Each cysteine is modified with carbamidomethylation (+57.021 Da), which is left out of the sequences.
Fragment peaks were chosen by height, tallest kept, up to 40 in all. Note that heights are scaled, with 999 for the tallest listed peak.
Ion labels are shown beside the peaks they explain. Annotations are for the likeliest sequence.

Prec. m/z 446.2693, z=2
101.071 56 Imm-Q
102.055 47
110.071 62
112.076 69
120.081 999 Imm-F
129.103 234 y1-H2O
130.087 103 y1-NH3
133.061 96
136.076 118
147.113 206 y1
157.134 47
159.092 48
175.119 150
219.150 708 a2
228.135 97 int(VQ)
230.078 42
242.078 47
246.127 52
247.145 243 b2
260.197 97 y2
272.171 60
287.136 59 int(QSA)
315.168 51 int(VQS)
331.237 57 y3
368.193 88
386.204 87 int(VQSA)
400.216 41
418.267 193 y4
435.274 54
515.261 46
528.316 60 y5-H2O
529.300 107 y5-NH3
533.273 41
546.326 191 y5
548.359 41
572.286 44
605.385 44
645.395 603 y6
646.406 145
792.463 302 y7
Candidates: {"VFVQSAIK": 0.99}
Modifications: none | Error: +1.7 ppm | Explained intensity: 76% | Cleavages seen: 7 of 7 | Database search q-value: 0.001 | Observed mass: 890.524 Da | Order not shown by the fragments: none

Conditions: Sample origin: Bombyx mori. Sample details: material: whole animal; time: pupa, day 3 post-pupation; stage: pupa. The peptides come from proteins digested with trypsin. Acquisition details: instrument Orbitrap Exploris 480, fragmentation HCD.